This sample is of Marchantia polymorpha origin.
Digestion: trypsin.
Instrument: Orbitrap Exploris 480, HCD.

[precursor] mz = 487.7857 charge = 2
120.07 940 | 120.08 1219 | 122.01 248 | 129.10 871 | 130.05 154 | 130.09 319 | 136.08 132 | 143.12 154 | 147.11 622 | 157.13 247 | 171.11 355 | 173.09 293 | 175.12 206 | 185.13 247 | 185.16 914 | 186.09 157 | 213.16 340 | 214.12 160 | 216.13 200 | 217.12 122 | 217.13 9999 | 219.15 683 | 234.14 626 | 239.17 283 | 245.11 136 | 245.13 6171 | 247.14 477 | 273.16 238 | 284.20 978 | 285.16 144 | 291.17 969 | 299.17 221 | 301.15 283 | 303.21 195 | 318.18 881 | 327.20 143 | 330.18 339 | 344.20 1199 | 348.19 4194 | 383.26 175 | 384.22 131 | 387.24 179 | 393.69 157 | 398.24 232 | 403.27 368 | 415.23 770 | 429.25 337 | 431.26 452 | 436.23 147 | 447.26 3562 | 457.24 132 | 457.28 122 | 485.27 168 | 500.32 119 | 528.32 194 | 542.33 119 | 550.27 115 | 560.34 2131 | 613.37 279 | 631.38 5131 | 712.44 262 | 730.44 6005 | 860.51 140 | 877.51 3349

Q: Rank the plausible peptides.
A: {"PFVAIVGGSK": "almost certain"}

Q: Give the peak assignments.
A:
m/z 147.11: y1
m/z 234.14: y2
m/z 291.17: y3
m/z 348.19: y4
m/z 447.26: y5
m/z 560.34: y6
m/z 631.38: y7
m/z 730.44: y8
m/z 877.51: y9
m/z 245.13: b2
m/z 344.20: b3
m/z 415.23: b4
m/z 528.32: b5
m/z 129.10: y1-18
m/z 130.09: y1-17
m/z 216.13: y2-18
m/z 273.16: y3-18
m/z 330.18: y4-18
m/z 429.25: y5-18
m/z 542.33: y6-18
m/z 613.37: y7-18
m/z 712.44: y8-18
m/z 217.13: a2
m/z 387.24: a4
m/z 500.32: a5
m/z 143.12: VA-28 internal
m/z 157.13: AI-28 internal
m/z 171.11: VA internal
m/z 185.13: AI internal
m/z 185.16: IV-28 internal
m/z 213.16: IV internal
m/z 214.12: VGG internal
m/z 219.15: FV-28 internal
m/z 247.14: FV internal
m/z 284.20: VAI internal
m/z 301.15: VGGS internal
m/z 318.18: FVA internal
m/z 327.20: IVGG internal
m/z 383.26: VAIV internal
m/z 431.26: FVAI internal
m/z 120.08: F immonium